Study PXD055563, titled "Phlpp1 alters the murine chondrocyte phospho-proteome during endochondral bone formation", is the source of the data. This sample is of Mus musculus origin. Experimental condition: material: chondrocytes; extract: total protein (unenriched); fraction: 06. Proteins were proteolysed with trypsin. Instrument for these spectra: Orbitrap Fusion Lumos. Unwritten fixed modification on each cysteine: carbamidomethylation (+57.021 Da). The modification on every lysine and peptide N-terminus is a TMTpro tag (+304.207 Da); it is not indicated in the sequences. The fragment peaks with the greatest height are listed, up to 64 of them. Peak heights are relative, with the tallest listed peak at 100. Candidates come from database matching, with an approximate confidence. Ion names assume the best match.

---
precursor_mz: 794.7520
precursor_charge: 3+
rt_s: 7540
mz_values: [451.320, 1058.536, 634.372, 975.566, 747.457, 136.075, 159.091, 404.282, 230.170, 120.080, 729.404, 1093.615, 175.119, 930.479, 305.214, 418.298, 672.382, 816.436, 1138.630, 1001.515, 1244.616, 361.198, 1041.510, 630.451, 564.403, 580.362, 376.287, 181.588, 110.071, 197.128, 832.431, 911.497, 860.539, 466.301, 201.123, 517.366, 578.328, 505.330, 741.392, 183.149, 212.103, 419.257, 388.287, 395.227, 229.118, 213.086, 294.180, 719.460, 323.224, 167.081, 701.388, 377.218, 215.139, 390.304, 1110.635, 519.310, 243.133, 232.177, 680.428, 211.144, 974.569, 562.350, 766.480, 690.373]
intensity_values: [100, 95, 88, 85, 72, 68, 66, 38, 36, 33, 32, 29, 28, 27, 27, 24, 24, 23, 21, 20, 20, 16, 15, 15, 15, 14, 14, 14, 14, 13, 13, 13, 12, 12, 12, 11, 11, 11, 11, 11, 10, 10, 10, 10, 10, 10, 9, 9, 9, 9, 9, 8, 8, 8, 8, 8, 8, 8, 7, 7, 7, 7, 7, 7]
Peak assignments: 175.12: y(1) +R, 361.20: y(2) +W, 672.38: y(5) +PLT, 729.40: y(6) +G, 816.44: y(7) +S, 930.48: y(8) +N, 1001.52: y(9) +A, 1058.54: y(10) +G, 1244.62: y(11) +W, 404.28: b(1) +V, 505.33: b(2) +T, 634.37: b(3) +E, 747.46: b(4) +I, 860.54: b(5) +L, 975.57: b(6) +D, 1138.63: b(7) +Y, 1041.51: y(10)-NH3, 376.29: a(1), 719.46: a(4), 1110.64: a(7), 183.15: internal-PL-CO, 197.13: internal-LT-H2O, 201.12: internal-LD-CO, 211.14: internal-PL, 215.14: internal-LT, 229.12: internal-LD, 243.13: internal-EI, 136.08: Imm-Y, 159.09: Imm-W, 305.21: cleaved tag
Putative peptide: VTEILDYWGANSGPLTWR
Certainty: firm, 99%
Formula: C104[13C]7H165N25[15N]2O31 | Calculated monoisotopic mass: 2381.2340 Da | Mass error: +0.1 ppm | Intensity explained: 63% | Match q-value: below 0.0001 | Species: Mus musculus | Observed mass: 2381.234 Da